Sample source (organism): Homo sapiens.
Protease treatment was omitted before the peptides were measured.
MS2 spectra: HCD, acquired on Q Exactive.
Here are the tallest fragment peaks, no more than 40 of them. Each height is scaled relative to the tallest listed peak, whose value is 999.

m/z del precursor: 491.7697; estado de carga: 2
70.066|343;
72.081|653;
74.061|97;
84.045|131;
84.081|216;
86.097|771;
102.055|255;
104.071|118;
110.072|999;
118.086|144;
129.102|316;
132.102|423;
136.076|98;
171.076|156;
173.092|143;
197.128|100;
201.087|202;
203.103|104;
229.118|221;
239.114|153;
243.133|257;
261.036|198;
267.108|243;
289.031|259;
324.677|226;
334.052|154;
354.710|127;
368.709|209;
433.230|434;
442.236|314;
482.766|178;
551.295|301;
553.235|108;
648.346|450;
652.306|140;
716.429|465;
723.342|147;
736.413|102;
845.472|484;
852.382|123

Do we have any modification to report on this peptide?
None.

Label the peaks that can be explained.
118.086 [y(1)], 716.429 [y(6)], 845.472 [y(7)], 267.108 [b(2)], 736.413 [b(6)], 368.709 [b(6)²⁺], 433.230 [b(7)²⁺], 229.118 [y(2)-H2O], 239.114 [a(2)], 482.766 [precursor-H2O²⁺], 72.081 [Imm-V], 74.061 [Imm-T], 84.045 [Imm-E-H2O], 86.097 [Imm-L/I], 102.055 [Imm-E], 110.072 [Imm-H]

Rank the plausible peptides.
HETRLVEV
Confidence in the match: 99%

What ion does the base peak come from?
m/z 110.072 is due to Imm-H, that is, the immonium ion of histidine.

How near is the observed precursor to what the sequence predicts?
Theoretical m/z = 491.7694, thus error = +0.5 ppm.

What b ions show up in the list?
b2, b6 and b7.